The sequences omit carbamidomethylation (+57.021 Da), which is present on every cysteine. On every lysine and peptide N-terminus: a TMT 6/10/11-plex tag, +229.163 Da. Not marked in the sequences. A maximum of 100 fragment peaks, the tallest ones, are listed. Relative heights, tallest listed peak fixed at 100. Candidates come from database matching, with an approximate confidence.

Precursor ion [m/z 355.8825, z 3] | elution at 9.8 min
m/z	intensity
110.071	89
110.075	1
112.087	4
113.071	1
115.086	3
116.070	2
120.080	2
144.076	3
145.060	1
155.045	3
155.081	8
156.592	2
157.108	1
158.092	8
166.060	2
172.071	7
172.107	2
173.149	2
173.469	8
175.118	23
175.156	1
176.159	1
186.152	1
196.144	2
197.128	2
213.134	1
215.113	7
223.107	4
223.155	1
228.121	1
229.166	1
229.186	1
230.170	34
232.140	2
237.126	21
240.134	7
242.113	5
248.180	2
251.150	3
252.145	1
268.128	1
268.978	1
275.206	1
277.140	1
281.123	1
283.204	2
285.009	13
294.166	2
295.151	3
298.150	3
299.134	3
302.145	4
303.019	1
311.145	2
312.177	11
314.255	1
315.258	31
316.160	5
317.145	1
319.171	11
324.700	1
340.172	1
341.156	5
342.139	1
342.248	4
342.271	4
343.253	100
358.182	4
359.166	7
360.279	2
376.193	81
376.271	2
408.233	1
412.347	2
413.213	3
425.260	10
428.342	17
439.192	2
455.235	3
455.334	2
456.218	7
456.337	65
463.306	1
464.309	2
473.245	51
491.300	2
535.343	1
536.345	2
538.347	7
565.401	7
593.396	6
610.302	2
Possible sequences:
* LIHPGSGR | confident, 99%
Mass error: -3.5 ppm; Explained intensity: 78%; Bond coverage: 7 of 7; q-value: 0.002; Measured neutral mass: 1064.626 Da
Explained peaks: Imm-H (110.071) | Imm-R-NH3 (112.087) | int. GS (145.060) | int. PG (155.081) | y1-H2O (157.108) | y1-NH3 (158.092) | y1 (175.118) | y2-NH3 (215.113) | int. IH-CO (223.155) | y5-H2O²⁺ (228.121) | intact tag (230.170) | y2 (232.140) | y5²⁺ (237.126) | int. PGS (242.113) | int. IH (251.150) | int. PGSG (299.134) | y3-NH3 (302.145) | a1 (315.258) | y3 (319.171) | b1 (343.253) | y4-H2O (358.182) | y4-NH3 (359.166) | y4 (376.193) | a2 (428.342) | y5-H2O (455.235) | y5-NH3 (456.218) | b2 (456.337) | y5 (473.245) | a3 (565.401) | b3 (593.396) | y6 (610.302)

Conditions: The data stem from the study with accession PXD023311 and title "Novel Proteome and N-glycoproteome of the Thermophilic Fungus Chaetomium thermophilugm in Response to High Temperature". The analysed material came from Thermochaetoides thermophila. Sample details: strain: CGMCC 3.17990; material: mycelium; medium: CCM medium; time: 3 days growth; temperature: 30, 50 and 55 °C mixed in one TMT set; fraction: 9. The digest was prepared with trypsin. Setup: Q Exactive Plus, HCD.